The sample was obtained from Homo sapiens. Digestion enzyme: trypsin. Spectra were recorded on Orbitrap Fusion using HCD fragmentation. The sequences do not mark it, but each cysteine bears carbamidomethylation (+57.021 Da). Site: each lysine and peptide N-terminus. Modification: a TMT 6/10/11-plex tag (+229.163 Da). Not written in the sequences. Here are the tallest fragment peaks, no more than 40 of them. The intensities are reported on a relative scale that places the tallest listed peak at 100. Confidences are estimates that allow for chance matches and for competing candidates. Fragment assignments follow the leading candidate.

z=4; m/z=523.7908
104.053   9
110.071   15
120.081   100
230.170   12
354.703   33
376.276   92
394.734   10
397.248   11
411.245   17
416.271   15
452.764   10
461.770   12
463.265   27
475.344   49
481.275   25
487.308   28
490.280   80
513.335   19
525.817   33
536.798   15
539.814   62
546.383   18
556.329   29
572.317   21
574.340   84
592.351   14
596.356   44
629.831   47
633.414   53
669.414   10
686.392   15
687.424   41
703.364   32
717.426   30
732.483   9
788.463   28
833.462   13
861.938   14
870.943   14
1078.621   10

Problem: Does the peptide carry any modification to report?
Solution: No, none.

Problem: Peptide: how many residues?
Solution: The peptide is 15 residues long.

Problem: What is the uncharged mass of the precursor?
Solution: (m/z − 1.00728) × 4 = 2091.134 Da.

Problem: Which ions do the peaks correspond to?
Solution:
H immonium: 110.071
F immonium: 120.081
tag ion: 230.170
y1+: 376.276
y5++: 394.734
b2+: 416.271
y6++: 463.265
b3+: 487.308
y2+: 513.335
y7++: 536.798
b4-H2O+: 556.329
y8++: 572.317
b4+: 574.340
y9++: 629.831
b5-H2O+: 669.414
b5+: 687.424
y10++: 703.364
y4+: 717.426
y5+: 788.463

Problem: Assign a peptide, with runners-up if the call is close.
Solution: {"SVASLFDAFHAGFHK": "confident, 99%"}
Likely co-fragmented peptide: NLHNITGVLMTDSDFVSAVK, charge 5, m/z 524.69; its peaks: y2+ 475.344, y3+ 546.383, y4+ 633.414, y5+ 732.483, b8+ 1078.621